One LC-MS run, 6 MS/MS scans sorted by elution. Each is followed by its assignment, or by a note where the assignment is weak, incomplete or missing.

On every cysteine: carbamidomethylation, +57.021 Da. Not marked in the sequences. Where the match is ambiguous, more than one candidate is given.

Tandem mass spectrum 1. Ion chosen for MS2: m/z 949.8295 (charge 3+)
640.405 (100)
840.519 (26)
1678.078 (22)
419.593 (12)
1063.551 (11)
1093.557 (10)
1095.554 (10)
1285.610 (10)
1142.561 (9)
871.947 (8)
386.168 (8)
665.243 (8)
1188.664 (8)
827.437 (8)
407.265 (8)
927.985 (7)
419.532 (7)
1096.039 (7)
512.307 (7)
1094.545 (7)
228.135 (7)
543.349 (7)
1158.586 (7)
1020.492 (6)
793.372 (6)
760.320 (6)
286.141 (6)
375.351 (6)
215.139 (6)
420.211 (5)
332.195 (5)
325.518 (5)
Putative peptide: EFDSDAIVSTLSEDGVLNITVPPLVSK picked at isotope +2 [tentative, 50%]; alternatively EFDSDAIVSTLSEDGVLN[+0.9840]ITVPPLVSK picked at isotope +1 [doubtful, 5%]
Deamidation and a 13C precursor both add about 1 Da.
Measured neutral mass: 2846.467 Da (M+2 peak)
Peak annotations, assuming the first:
215.14 y4-17(2+)
228.14 internal-LN
407.27 internal-VPPL
543.35 y5
640.41 y6
665.24 b6
760.32 b7-18
840.52 y8

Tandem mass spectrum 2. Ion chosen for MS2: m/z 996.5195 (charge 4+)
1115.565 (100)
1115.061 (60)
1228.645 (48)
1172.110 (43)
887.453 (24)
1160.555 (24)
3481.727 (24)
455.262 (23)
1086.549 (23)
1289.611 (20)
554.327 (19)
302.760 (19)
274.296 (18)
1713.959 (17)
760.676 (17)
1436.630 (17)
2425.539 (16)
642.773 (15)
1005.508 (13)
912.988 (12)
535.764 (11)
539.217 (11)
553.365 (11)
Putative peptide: AVGNIVTGDDQQTQVILGYN[+0.9840]ALTCISHLLHSTAETIK picked at isotope +1 [tentative, 60%]
Measured neutral mass: 3982.049 Da (M+1 peak)
Peak annotations:
455.26 b5
554.33 b6
1005.51 y18(2+)
1115.57 y20(2+)
1172.11 y21(2+)
1228.65 y22(2+)

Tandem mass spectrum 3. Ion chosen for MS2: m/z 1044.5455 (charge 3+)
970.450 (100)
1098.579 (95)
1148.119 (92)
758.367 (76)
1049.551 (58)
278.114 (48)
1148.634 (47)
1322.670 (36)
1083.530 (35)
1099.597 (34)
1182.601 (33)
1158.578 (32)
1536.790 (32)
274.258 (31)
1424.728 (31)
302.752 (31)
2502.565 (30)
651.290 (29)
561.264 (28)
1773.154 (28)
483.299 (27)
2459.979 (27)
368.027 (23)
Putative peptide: YNSTEQLVVANFEVLQIVLHQECLQR picked at isotope +1 [tentative, 60%]
Measured neutral mass: 3130.615 Da (M+1 peak)
Peak annotations:
278.11 b2
970.45 y7
1083.53 y8
1098.58 y18(2+)
1148.12 y19(2+)
1182.60 y9

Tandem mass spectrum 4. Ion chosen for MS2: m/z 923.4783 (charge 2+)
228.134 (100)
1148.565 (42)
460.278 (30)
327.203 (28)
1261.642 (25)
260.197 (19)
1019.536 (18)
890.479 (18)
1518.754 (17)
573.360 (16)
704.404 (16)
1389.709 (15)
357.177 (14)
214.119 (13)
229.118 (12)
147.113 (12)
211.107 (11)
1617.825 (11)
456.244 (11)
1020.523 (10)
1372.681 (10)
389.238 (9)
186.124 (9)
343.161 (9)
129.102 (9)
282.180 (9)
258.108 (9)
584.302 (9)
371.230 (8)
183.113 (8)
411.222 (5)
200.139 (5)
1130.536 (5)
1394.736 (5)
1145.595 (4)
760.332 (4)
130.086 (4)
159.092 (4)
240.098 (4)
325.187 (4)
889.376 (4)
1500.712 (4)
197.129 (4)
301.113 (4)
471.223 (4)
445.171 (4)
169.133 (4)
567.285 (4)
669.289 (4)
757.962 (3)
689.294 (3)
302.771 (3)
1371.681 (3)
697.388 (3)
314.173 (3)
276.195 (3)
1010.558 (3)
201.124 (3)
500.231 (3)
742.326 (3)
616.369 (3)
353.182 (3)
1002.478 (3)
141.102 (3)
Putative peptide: INVEQIEEWMIAELK picked at isotope +1 [confident, 99%]
Molecular formula: C83H133N19O26S | Measured neutral mass: 1844.942 Da (M+1 peak) | Order not fixed by the main ion series: I1-N2
Peak annotations:
129.10 y1-18
130.09 y1-17
147.11 y1
159.09 immonium W
186.12 internal-NV-28
200.14 a2
201.12 internal-VE-28
211.11 b2-17
214.12 internal-NV
228.13 b2
229.12 internal-VE
240.10 internal-EQ-18
258.11 internal-EQ
260.20 y2
314.17 internal-IAE
327.20 b3
343.16 internal-NVE
357.18 internal-VEQ
371.23 y3-18
389.24 y3
445.17 internal-EEW
456.24 b4
460.28 y4
471.22 internal-NVEQ
567.29 b5-17
573.36 y5
584.30 b5
697.39 b6
704.40 y6
890.48 y7
1019.54 y8
1148.57 y9
1261.64 y10
1371.68 y11-18
1372.68 y11-17
1389.71 y11
1518.75 y12
1617.83 y13

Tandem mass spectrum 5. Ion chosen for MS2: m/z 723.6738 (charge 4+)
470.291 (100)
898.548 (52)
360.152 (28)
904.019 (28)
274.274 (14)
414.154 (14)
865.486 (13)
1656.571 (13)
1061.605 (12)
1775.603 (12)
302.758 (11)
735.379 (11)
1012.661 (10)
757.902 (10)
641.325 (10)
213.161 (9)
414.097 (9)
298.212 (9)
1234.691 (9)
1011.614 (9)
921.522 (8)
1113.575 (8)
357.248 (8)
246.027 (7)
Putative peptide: AILPFDISVKPEVIEDLIGQLSRPLK picked at isotope +1 [tentative, 60%]
Measured neutral mass: 2890.666 Da (M+1 peak)
Peak annotations:
298.21 b3
357.25 y3
360.15 internal-PFD
898.55 y8
904.02 y16(2+)
1011.61 y9

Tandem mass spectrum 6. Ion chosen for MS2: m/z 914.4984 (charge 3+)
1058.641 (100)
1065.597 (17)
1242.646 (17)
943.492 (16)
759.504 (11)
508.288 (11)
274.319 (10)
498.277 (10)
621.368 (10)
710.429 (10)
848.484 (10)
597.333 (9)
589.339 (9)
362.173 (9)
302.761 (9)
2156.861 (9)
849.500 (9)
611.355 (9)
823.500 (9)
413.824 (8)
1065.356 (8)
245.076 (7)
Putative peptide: VPGPFVILNQLDEEMPLNLLGIYR picked at isotope +1 [fairly confident, 90%]
Molecular formula: C127H202N30O35S | Measured neutral mass: 2740.473 Da (M+1 peak) | Order not fixed by the main ion series: V1-F5, N9-Q10, L11-M15, P16-L17, N18-L19, G21-R24
Peak annotations:
245.08 internal-DE
498.28 b5
508.29 y4
597.33 b6
611.36 internal-PGPFVI
621.37 y5
710.43 b7
823.50 b8
848.48 y7
1058.64 y9
1065.60 b10

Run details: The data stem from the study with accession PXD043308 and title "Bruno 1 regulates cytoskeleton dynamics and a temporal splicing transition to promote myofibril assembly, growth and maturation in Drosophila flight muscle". Biological source: Drosophila melanogaster. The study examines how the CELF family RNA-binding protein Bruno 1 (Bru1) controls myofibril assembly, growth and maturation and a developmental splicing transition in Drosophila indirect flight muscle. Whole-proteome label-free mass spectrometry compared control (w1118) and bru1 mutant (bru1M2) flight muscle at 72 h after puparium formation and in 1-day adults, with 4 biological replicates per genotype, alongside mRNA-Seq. Conditions of this sample: material: flight muscle. Cleavage enzyme: trypsin. Instrument: Q Exactive HF, HCD.